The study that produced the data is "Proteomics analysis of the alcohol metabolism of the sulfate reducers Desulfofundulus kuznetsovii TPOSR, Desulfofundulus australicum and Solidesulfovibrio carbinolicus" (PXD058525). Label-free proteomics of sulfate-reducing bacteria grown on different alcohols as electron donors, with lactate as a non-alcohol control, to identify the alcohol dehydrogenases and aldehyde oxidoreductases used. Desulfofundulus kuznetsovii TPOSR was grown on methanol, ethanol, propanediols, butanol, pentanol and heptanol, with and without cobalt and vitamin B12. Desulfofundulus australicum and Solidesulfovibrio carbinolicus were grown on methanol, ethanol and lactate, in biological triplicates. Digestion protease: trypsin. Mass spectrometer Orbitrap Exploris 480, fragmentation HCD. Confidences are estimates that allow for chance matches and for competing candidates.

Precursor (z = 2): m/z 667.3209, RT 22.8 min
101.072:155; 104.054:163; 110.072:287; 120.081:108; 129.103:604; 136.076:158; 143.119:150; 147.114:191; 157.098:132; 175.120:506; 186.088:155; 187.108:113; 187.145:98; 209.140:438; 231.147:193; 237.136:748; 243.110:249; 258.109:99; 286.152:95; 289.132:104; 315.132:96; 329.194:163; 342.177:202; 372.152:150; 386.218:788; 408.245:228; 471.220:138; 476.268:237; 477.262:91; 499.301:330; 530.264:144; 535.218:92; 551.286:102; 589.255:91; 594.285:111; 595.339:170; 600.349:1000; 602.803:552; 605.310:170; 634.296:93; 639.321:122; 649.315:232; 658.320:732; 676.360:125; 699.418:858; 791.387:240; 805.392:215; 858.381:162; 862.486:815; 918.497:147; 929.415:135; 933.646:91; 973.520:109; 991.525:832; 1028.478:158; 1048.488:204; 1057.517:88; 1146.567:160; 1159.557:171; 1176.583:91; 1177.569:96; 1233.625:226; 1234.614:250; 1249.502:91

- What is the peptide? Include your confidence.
  #1 ERQEWEAVMR (99%)

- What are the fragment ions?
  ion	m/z
a3	386.22
precursor-18^2	658.32
y9^2	602.80
y1	175.12
y6	791.39
y4	476.27
y8	1048.49
y5	605.31
imm(M)	104.05
b6	858.38
b8	1028.48
imm(Q)	101.07
b7	929.42
y9-17^2	594.29
y2-17	289.13
b2	286.15

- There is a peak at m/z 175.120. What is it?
  At m/z 175.120: y1, corresponding to the last residue (R), charge 1+.

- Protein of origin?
  Glycosyltransferase subfamily 4-like N-terminal domain-containing protein (C3Y92_02475, A0A4V0YQF9, Solidesulfovibrio carbinolicus), residues 416 to 425.